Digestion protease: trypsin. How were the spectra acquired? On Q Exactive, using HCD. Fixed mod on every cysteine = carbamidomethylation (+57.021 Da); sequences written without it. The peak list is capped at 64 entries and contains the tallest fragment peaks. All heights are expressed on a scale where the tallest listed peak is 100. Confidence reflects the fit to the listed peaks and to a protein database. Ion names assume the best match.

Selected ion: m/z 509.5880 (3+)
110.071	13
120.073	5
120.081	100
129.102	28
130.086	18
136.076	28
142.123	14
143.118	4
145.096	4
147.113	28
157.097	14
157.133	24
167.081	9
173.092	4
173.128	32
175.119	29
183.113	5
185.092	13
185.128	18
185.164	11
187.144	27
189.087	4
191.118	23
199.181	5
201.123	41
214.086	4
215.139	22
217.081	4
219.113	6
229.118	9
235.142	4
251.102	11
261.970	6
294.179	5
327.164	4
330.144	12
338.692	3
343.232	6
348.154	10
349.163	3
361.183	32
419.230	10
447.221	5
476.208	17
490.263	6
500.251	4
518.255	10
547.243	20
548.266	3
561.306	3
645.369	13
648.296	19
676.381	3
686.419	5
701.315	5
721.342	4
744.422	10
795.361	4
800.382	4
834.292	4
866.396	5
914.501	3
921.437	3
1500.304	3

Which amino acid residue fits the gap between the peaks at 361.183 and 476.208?
The difference is 115.025, which corresponds to aspartate (D), residue mass 115.027.

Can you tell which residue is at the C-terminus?
R, that is, arginine.

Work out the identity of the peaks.
175.12: y1, 361.18: y3, 476.21: y4, 547.24: y5, 648.30: y6, 795.36: y7, 866.40: y8, 215.14: b2, 294.18: b3-H2O, 187.14: a2, 330.14: PSY-H2O internal, 348.15: PSY internal, 419.23: VAFT internal, 447.22: PSYV internal, 120.08: Imm-F, 136.08: Imm-Y

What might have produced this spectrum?
ITPSYVAFTADGER (very high)

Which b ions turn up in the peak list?
b2.